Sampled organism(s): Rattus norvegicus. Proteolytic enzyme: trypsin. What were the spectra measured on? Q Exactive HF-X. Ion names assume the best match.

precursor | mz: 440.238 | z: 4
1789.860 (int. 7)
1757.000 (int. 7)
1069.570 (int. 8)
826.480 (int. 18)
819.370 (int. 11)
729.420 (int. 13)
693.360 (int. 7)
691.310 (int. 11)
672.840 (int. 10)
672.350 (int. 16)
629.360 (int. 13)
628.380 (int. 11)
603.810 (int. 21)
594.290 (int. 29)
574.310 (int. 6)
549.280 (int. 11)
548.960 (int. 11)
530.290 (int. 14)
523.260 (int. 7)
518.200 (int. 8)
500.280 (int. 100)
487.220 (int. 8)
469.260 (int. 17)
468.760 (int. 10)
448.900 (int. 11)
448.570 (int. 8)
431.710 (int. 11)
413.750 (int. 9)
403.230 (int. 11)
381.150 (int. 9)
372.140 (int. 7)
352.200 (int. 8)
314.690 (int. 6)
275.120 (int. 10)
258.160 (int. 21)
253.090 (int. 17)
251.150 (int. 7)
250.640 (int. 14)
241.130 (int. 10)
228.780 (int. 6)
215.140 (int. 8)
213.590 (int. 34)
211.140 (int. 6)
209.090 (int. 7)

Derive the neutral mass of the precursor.
Mass (neutral) 1756.923 Da, computed as (m/z − 1.00728) × 4.

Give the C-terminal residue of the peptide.
Arginine (R).

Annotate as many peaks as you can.
215.140	internal TI
250.640	y4²⁺
251.150	internal IH
314.690	y5²⁺
352.200	internal TIH
381.150	internal HDQ
403.230	y3
413.750	y7²⁺
448.570	y11³⁺
448.900	y11³⁺+i
468.760	y8-H2O²⁺
469.260	y8-NH3²⁺
500.280	y4
548.960	y14³⁺
603.810	y10²⁺
628.380	y5
672.350	y11²⁺
729.420	y6
826.480	y7
1069.570	y9

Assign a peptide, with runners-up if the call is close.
{"LSTIHHDQPTKPLDR": "very high"}

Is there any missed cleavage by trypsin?
It has none.

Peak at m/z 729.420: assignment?
The ion y6 accounts for m/z 729.420: the last 6 residues (TKPLDR), charge 1+.

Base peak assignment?
Ion: y4. m/z: 500.280. Corresponds to the last 4 residues (PLDR), charge 1+.

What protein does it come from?
UDP-glucuronosyltransferase 2B15 (Ugt2b15, P36511), residues 446 to 460; number of other genes with the same peptide: 1.